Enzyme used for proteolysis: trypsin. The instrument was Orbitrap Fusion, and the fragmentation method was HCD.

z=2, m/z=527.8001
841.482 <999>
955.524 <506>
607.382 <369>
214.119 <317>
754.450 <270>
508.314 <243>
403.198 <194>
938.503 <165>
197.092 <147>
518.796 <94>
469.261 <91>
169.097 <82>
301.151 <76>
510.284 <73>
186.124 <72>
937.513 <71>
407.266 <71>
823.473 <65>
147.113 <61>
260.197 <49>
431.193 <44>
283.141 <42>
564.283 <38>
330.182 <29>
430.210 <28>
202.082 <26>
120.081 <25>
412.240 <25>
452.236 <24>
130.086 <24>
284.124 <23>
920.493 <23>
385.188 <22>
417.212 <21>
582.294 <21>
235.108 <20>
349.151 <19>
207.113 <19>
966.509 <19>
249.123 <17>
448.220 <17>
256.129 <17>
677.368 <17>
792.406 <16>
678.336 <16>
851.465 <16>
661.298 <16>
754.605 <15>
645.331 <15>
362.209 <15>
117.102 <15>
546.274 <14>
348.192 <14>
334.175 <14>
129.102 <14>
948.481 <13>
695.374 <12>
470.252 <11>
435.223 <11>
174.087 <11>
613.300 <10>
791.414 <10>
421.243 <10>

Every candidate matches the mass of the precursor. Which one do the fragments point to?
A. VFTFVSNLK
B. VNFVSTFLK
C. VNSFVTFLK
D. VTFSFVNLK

C, which is VNSFVTFLK.

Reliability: 0.99
Peak labels: 120.081 imm F, 129.102 y1-H2O, 130.086 y1-NH3, 147.113 y1, 174.087 int NS-CO, 186.124 a2, 197.092 b2-NH3, 202.082 int NS, 207.113 int SF-CO, 214.119 b2, 235.108 int SF, 249.123 int TF, 260.197 y2, 283.141 b3-H2O, 284.124 b3-NH3, 301.151 b3, 330.182 int FVT-H2O, 334.175 int SFV, 348.192 int FVT, 349.151 int NSF, 362.209 int TFL, 407.266 y3, 412.240 y7-H2O++, 421.243 y7++, 430.210 b4-H2O, 431.193 b4-NH3, 435.223 int SFVT, 448.220 b4, 469.261 y8-H2O++, 508.314 y4, 518.796 prec-H2O++, 607.382 y5, 754.450 y6, 823.473 y7-H2O, 841.482 y7, 937.513 y8-H2O, 938.503 y8-NH3, 955.524 y8